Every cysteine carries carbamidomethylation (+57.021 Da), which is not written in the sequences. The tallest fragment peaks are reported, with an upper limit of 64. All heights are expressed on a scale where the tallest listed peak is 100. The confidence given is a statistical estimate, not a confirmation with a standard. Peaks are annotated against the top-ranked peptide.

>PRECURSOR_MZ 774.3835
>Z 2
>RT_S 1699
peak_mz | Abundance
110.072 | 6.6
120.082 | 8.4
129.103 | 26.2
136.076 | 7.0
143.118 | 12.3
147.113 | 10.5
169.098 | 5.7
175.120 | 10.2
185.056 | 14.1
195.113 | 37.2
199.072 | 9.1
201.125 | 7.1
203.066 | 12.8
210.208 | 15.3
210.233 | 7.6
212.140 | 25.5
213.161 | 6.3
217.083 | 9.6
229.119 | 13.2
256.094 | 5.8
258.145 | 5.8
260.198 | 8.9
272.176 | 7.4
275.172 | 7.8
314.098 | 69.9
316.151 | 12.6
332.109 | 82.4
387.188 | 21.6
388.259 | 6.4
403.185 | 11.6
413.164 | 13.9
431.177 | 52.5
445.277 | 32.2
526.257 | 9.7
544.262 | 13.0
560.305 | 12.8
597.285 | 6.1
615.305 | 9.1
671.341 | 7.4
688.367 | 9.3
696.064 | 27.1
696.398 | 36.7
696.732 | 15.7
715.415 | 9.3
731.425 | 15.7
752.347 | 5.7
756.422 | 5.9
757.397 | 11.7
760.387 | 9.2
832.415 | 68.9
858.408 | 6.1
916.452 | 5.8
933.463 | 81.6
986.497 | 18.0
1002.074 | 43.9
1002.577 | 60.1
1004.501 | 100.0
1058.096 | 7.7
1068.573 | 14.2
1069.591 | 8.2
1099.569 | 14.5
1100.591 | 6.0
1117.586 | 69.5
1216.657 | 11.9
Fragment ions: y1 +K = 147.113, y2 +L = 260.198, y3 +Q = 388.259, y4 +G = 445.277, y5 +D = 560.305, y6 +Q = 688.367, y8 +GS = 832.415, y9 +T = 933.463, y10 +A = 1004.501, y11 +L = 1117.586, y12 +V = 1216.657, b2 +DS = 203.066, b3 +E = 332.109, b4 +V = 431.177, b5 +L = 544.262, b6 +A = 615.305, y1-18 = 129.103, y6-17 = 671.341, y10-18 = 986.497, y11-18 = 1099.569, b2-18 = 185.056, b3-18 = 314.098, b4-18 = 413.164, b5-18 = 526.257, b6-18 = 597.285, a4 = 403.185, int. SE-18 = 199.072, int. EV-28 = 201.125, int. VL = 213.161, int. SE = 217.083, int. EV = 229.119, int. SEV = 316.151
Peptide: DSEVLATGSQDGQLK (prob. 99%)
PTMs: none
Molecular formula: C63H106N18O27
Calculated mass: 1546.7475 Da
Share of listed intensity explained: 64%
Backbone bonds with an ion: 12 of 14
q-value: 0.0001
Species: Toxoplasma gondii
Neutral mass: 1546.752 Da

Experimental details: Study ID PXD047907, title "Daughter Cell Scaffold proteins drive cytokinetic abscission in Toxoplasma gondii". The specimen is from Toxoplasma gondii GT1. The study characterises Daughter Cell Scaffold proteins (DCS1, DCS2, PP2A-B2/DCS3) needed for cytokinetic abscission in Toxoplasma gondii tachyzoites. HA-tagged auxin-degradable strains and the parental Tir1 strain were used in anti-HA co-immunoprecipitations, with input and bound fractions analysed by mass spectrometry to find interacting partners. Tachyzoite lysates immunoprecipitated with anti-HA (Protein A beads); inputs urea/trypsin digested, IPs digested with iST kit (Trypsin/LysC); nanoLC C18 90 min gradient on Q Exactive HF, DDA top20 HCD. Experimental condition: material: tachyzoites. The digestion used trypsin.